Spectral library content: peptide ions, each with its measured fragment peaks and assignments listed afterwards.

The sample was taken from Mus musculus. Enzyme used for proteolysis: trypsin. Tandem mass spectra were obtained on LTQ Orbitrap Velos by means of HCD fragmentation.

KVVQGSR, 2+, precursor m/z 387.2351
• 60.056,2
• 70.066,6
• 72.081,7 <immonium V>
• 73.047,2
• 84.045,1 <immonium Q-NH3>
• 84.081,22 <immonium K-NH3>
• 86.097,14
• 91.057,1
• 92.017,1
• 96.810,1
• 96.825,1
• 101.107,1 <a1>
• 110.072,4
• 112.088,4 <immonium R-NH3>
• 115.086,3
• 116.071,4
• 129.102,32
• 130.085,4
• 131.118,1
• 133.061,1
• 133.097,2
• 147.113,9
• 156.114,2
• 157.106,2
• 157.135,1
• 158.092,12 <y1-NH3>
• 160.043,1
• 175.119,100 <y1>
• 183.114,1
• 183.149,3
• 185.130,2
• 185.165,29
• 186.124,1
• 192.014,3
• 192.997,8
• 194.005,1
• 194.997,1
• 197.129,1
• 204.097,1
• 204.135,2
• 213.069,2
• 213.160,16
• 214.160,2
• 218.151,2
• 228.171,2 <b2>
• 238.156,1
• 242.149,1
• 251.148,1
• 257.161,6
• 258.147,2
• 260.200,1
• 271.177,12
• 285.009,4
• 288.202,4
• 319.168,1 <y3>
• 352.235,8
• 353.231,2
• 355.070,6
• 370.246,9
• 371.241,3
• 447.232,2 <y4>
• 523.269,1
• 546.305,4 <y5>
• 645.373,2 <y6>
How sure: 95%

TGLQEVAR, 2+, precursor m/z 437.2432
• 70.066,25
• 72.081,23 <immonium V>
• 74.061,21 <a1>
• 84.045,12 <immonium E-H2O>
• 84.081,11
• 86.097,100 <immonium L/I>
• 101.071,11 <immonium Q>
• 102.055,3 <immonium E>
• 105.066,6
• 110.072,6
• 112.088,4 <immonium R-NH3>
• 113.071,3
• 115.087,3
• 116.071,4
• 120.081,2
• 127.087,5
• 128.107,5
• 129.102,17
• 130.087,3
• 131.081,12 <a2>
• 131.117,5
• 136.075,5
• 143.118,17 <int. GL-CO>
• 147.113,5
• 155.081,7
• 157.100,5
• 158.092,10 <y1-NH3>
• 159.075,21 <b2>
• 169.134,2
• 171.113,8 <int. GL>
• 171.149,4
• 175.119,44 <y1>
• 181.061,2
• 185.094,2
• 187.145,3
• 201.125,2
• 210.025,8
• 216.096,2
• 227.140,3
• 229.130,9 <y2-NH3>
• 230.114,2
• 235.146,2
• 240.098,3
• 242.148,5 <int. LQ>
• 246.155,12 <y2>
• 254.151,4 <b3-H2O>
• 258.105,5
• 272.161,5 <b3>
• 288.205,3
• 292.661,12 <y5-H2O^2>
• 303.178,6
• 328.199,2 <y3-NH3>
• 340.151,5
• 345.225,17 <y3>
• 357.180,3 <int. QEV>
• 400.201,3
• 428.232,2 <prec-H2O^2>
• 456.265,3
• 474.267,27 <y4>
• 584.314,4 <y5-H2O>
• 585.300,11 <y5-NH3>
• 602.326,21 <y5>
• 715.418,3 <y6>
• 772.437,2 <y7>
How sure: 99%

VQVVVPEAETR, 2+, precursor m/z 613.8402
• 86.097,27
• 88.039,9
• 101.071,5 <immonium Q>
• 102.055,14 <immonium E>
• 110.071,12
• 117.102,15
• 120.081,8
• 129.102,25
• 130.086,6
• 133.061,52
• 136.076,6
• 147.112,9
• 157.095,13
• 158.092,5 <y1-NH3>
• 159.076,12
• 171.149,5
• 175.119,40 <y1>
• 183.148,5
• 185.054,6
• 194.082,4
• 199.069,4
• 199.143,7
• 200.140,5 <a2>
• 205.100,12
• 210.025,7
• 211.107,13 <b2-NH3>
• 211.147,5
• 212.103,11
• 213.160,6
• 227.102,6
• 228.134,53 <b2>
• 233.094,6
• 234.052,5
• 244.167,6
• 248.070,7
• 255.146,4
• 259.040,7
• 271.177,4
• 276.063,18
• 276.166,14 <y2>
• 288.201,7
• 296.086,4
• 314.099,8
• 327.203,23 <b3>
• 341.217,5
• 405.106,5
• 422.235,4
• 426.271,5 <b4>
• 476.240,8 <y4>
• 481.314,5
• 498.342,20
• 499.337,4
• 587.267,4 <y5-H2O>
• 595.346,5
• 685.291,4
• 702.338,27 <y6>
• 703.351,8
• 709.434,100
• 801.405,13 <y7>
• 824.436,7
• 900.475,17 <y8>
• 901.466,4
• 953.499,7
• 999.540,15 <y9>
How sure: 99%